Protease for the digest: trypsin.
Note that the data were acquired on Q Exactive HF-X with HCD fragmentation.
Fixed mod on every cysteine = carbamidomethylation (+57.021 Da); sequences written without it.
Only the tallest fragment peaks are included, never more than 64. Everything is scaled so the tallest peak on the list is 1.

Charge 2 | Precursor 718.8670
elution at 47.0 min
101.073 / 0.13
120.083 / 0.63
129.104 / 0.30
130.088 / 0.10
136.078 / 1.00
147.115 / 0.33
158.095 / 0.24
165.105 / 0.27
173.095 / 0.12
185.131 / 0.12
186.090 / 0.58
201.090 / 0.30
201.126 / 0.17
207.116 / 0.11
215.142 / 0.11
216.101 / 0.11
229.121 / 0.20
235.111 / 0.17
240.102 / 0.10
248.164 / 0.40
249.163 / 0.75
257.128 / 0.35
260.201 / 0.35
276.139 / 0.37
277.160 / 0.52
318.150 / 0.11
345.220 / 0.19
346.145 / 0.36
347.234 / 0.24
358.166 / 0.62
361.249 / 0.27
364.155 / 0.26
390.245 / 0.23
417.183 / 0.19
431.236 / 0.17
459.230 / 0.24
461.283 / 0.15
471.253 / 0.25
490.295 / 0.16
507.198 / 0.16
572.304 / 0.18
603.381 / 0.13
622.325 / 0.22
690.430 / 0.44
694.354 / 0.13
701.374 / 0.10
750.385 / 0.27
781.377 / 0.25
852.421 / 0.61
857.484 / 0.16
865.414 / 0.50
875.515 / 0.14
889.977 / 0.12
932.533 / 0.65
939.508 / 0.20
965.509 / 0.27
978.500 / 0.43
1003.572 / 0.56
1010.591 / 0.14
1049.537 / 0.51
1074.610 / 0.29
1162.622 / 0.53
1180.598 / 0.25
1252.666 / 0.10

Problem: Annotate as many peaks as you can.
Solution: y1 +K at 147.12, y2 +I at 260.20, y6 at 694.35, y7 +S at 781.38, y8 +A at 852.42, y9 +I at 965.51, y11 +SQ at 1180.60, b2 +NA at 186.09, b3 +A at 257.13, y1-H2O at 129.10, y1-NH3 at 130.09, b3-NH3 at 240.10, a2 at 158.10, int. ASG at 216.10, imm. Q at 101.07, imm. F at 120.08

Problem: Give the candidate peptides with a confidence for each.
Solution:
- NAASQIASGDFDIK (99%)
Probable second peptide in the scan: EAYAAGGQPFVSLK [z=2] - b2 at 201.09, y3 at 347.23, b3 at 364.16, y6 at 690.43, y8 at 875.52, y9 at 932.53, y10 at 1003.57, y11 at 1074.61